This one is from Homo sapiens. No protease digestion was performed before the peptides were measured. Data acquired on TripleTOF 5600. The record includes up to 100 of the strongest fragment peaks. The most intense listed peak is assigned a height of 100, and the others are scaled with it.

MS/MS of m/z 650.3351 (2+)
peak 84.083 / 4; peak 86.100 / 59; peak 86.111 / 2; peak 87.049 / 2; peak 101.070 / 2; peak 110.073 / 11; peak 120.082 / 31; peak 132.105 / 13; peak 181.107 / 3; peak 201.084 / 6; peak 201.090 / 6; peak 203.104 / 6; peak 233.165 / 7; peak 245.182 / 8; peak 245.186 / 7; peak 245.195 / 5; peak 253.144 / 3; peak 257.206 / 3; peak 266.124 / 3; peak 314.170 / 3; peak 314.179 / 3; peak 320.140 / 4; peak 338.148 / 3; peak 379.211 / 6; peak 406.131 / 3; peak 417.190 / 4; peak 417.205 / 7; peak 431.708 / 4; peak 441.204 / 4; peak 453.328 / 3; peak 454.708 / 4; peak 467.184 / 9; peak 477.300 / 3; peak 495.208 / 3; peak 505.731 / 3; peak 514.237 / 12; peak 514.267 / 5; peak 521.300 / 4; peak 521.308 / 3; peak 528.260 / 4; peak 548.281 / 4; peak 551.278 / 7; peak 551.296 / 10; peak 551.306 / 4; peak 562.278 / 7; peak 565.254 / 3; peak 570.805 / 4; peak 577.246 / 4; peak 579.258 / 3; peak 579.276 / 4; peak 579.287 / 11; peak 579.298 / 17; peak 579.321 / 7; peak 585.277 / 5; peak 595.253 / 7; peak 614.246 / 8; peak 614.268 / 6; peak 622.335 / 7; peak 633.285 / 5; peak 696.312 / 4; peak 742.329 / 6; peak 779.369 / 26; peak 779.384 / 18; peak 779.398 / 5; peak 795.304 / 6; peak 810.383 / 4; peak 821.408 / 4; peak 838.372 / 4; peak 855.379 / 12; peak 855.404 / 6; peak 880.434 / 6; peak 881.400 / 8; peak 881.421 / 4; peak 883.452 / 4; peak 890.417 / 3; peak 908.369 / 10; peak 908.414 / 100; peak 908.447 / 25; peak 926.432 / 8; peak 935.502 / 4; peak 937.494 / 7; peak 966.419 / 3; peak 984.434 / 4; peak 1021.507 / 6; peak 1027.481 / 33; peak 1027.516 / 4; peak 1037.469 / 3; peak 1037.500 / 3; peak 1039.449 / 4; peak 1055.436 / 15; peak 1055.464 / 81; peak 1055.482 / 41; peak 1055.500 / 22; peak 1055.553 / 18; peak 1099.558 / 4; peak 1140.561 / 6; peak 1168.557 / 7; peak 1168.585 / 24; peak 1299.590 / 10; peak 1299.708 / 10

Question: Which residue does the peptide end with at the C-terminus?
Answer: L/I = leucine or isoleucine.

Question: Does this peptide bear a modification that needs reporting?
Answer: Nope.

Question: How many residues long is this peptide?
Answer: Its length is 11 residues.

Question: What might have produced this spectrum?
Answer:
1) AEIQHAEEFLI - very high, 99%

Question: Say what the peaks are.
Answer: y2+ +LI = 245.19, y4+ +EF = 521.30, y9+ = 1099.56, b2+ +AE = 201.08, b3+ +I = 314.17, b5+ +QH = 579.29, b7+ +AE = 779.37, b8+ +E = 908.41, b8++ = 454.71, b9+ +F = 1055.48, b10+ +L = 1168.56, b8-H2O+ = 890.42, b9-H2O+ = 1037.47, a5+ = 551.30, a9+ = 1027.48, a10+ = 1140.56, int HAE = 338.15, int IQH = 379.21, int HAEE = 467.18, imm. Q = 101.07, imm. H = 110.07, imm. F = 120.08